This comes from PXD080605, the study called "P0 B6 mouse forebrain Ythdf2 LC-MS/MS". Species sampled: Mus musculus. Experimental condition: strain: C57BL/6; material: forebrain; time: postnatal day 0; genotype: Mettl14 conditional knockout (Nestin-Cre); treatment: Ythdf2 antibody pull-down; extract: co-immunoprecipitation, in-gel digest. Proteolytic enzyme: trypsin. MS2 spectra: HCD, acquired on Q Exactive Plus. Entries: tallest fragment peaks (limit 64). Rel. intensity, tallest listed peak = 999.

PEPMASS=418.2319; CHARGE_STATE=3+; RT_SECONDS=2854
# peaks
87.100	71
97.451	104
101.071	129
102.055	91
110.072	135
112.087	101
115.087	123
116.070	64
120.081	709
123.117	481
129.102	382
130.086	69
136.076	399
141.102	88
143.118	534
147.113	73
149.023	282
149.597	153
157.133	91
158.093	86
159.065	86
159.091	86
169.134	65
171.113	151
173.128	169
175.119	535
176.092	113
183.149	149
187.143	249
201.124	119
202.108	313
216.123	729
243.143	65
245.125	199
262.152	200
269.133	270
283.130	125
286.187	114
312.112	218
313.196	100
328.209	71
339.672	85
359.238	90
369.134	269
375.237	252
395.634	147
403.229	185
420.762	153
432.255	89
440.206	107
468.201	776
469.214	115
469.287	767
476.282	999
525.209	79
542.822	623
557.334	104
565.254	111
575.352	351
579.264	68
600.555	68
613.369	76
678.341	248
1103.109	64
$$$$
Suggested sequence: C[+71.0371]HGVPLVTISR
Est. probability: 75%
Precursor neutral mass: 1251.674 Da
Peaks accounted for: 476.282 [y4]; 468.201 [b4]; 175.119 [y1]; 575.352 [y5]; 369.134 [b3]; 375.237 [y3]; 678.341 [b6]; 312.112 [b2]; 262.152 [y2]; 245.125 [y2-NH3]; 110.072 [imm(H)]; 283.130 [b5++]; 565.254 [b5]; 440.206 [a4]; 557.334 [y5-H2O]; 112.087 [imm(R-NH3)]; 158.093 [y1-NH3]; 339.672 [b6++]